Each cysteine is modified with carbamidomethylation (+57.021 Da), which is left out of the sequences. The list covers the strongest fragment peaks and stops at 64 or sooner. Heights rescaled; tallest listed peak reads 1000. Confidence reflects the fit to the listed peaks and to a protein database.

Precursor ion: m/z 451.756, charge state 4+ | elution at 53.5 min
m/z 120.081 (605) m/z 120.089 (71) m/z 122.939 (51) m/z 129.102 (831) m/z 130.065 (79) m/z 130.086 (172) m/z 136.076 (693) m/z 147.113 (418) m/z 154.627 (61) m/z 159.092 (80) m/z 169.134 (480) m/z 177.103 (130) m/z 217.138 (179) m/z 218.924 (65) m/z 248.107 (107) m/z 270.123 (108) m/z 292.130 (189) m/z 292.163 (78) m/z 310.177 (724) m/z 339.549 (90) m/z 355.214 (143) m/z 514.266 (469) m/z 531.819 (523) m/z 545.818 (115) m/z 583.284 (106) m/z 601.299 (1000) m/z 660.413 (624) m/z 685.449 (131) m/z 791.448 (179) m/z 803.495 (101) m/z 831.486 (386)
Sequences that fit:
1. MKLVLRWYLSGFYK (confidence 90%)
Modifications: none
Chemical formula: C89H134N20O18S
From protein: Oxysterol-binding protein-related protein 5 (OSBPL5, Q9H0X9)
Location: 426-439
Organism: Homo sapiens
Neutral mass: 1802.995 Da
Stretches of unproven order: M1-Y8, G11-F12
Identified fragments: {"imm F": 120.081, "y1-H2O": 129.102, "y1-NH3": 130.086, "imm Y": 136.076, "y1": 147.113, "imm W": 159.092, "internal SGF": 292.130, "y2": 310.177, "b3-H2O": 355.214, "y4": 514.266, "b8²⁺": 545.818, "y5-H2O": 583.284, "y5": 601.299}

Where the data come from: Sample: Homo sapiens. The enzyme used for digestion was trypsin. Tandem mass spectra were obtained by HCD.